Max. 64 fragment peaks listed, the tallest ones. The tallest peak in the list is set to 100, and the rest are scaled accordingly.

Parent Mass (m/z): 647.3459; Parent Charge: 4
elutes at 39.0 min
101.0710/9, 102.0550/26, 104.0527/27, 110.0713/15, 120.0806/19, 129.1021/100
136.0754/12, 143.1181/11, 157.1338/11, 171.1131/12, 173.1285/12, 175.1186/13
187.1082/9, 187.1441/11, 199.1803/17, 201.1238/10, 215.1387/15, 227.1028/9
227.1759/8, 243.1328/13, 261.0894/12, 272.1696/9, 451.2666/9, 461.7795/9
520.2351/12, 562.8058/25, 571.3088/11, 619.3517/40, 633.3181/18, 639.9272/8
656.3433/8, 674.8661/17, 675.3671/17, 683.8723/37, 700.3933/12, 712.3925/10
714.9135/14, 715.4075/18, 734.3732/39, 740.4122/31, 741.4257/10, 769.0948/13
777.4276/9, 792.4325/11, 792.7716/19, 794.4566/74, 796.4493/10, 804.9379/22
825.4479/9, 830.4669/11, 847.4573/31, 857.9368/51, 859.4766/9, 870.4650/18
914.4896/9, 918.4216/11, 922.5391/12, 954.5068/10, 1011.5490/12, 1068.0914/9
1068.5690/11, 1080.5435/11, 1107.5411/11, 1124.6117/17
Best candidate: LYKEEAIMELELSDKPFVLYR
Estimated confidence: 99%
PTMs: none
Molecular formula: C120H188N26O35S
Theoretical neutral mass: 2585.3451 Da
Precursor error: +3.6 ppm
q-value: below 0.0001
Protein match: Ribosome hibernation promoting factor (Amuc_0999, B2UQU2)
Protein positions: 150-170
Protein's organism: Akkermansia muciniphila
Ion assignments: y1 175.1186, y3 451.2666, y6 794.4566, y7^2 461.7795, y9 1124.6117, y9^2 562.8058, y10^2 619.3517, y11^2 683.8723, y12^2 740.4122, y13^2 804.9379, b6 734.3732, b7 847.4573, b9 1107.5411, y6-17 777.4276, y11-18^2 674.8661, internal-LS-28 173.1285, internal-LS 201.1238, internal-EL-28 215.1387, internal-EL 243.1328, internal-ME 261.0894, E immonium 102.0550, M immonium 104.0527, F immonium 120.0806, Y immonium 136.0754, y11-18^2+i 675.3671

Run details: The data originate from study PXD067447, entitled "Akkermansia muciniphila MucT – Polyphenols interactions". The sample is from Akkermansia muciniphila ATCC BAA-835. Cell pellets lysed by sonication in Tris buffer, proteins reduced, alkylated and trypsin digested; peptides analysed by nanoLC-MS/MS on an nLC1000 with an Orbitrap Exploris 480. Recorded for this sample: strain: MucT (ATCC BAA-835); material: cells; medium: basal medium; treatment: vehicle control; time: 21 h. Proteins were proteolysed with trypsin. Instrument: Orbitrap Exploris 480 (fragmentation by HCD).